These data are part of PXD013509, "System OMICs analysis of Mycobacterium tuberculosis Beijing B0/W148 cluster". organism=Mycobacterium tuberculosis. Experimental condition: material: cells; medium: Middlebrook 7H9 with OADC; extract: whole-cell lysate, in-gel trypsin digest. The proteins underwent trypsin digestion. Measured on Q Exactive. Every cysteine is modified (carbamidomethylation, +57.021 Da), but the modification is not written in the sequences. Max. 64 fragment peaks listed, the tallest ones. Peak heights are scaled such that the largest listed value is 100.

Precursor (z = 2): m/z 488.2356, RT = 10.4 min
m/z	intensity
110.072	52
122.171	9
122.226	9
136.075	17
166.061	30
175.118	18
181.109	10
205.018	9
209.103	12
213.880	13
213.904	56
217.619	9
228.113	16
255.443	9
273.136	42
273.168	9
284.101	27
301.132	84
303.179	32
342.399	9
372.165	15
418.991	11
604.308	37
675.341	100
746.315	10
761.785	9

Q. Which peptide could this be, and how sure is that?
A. YHAATEQR
Reliability: firm, 99%

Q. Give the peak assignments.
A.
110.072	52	imm(H)
122.171	9	unassigned
122.226	9	unassigned
136.075	17	imm(Y)
166.061	30	unassigned
175.118	18	y1
181.109	10	internal-HA-CO
205.018	9	unassigned
209.103	12	internal-HA
213.880	13	unassigned
213.904	56	unassigned
217.619	9	unassigned
228.113	16	unassigned
255.443	9	unassigned
273.136	42	a2
273.168	9	unassigned
284.101	27	unassigned
301.132	84	b2
303.179	32	y2
342.399	9	unassigned
372.165	15	b3
418.991	11	unassigned
604.308	37	y5
675.341	100	y6
746.315	10	unassigned
761.785	9	unassigned

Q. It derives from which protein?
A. Pyruvate dehydrogenase E1 component (aceE, P9WIS9), residues 751 to 758.

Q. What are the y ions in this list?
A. y1, y2, y5 and y6.

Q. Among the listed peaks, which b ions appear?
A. b2 and b3.

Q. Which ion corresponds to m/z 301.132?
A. What appears at m/z 301.132 is b2, namely the first 2 residues (YH), charge 1+.